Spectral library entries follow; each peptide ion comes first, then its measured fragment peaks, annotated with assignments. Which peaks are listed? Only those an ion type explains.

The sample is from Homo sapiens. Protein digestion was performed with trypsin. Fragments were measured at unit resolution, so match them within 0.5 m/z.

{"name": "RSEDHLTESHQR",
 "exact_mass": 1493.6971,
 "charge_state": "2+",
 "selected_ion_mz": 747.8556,
 "peak_list": [[244.28, 2.0, "b2"], [356.36, 4.9, "b3-NH3"], [488.22, 63.3, "b4"], [489.24, 20.0, "b4 M+1"], [527.24, 30.2, "y4"], [739.02, 30.8, "precursor-H2O 2+"], [950.51, 4.9, "b8-H2O"], [968.80, 22.2, "b8"], [969.77, 15.4, "b8 M+1"], [990.66, 7.3, "y8-NH3"], [1007.64, 100.0, "y8"], [1008.60, 56.4, "y8 M+1"]]}
Match confidence: 99%

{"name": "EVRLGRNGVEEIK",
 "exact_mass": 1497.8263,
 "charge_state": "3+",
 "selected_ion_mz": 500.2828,
 "peak_list": [[201.08, 40.2, "a2"], [229.10, 11.6, "b2"], [242.22, 4.1, "y2-H2O"], [260.21, 4.4, "y2"], [385.41, 15.2, "b3"], [394.79, 13.9, "y7 2+"], [413.28, 35.8, "b7 2+"], [482.24, 33.9, "b9-H2O 2+"], [491.61, 100.0, "b9 2+"], [555.38, 30.5, "b5"], [556.42, 7.0, "b5 M+1"], [770.43, 3.1, "y7-H2O"], [825.46, 14.7, "b7"]]}
Match confidence: 90%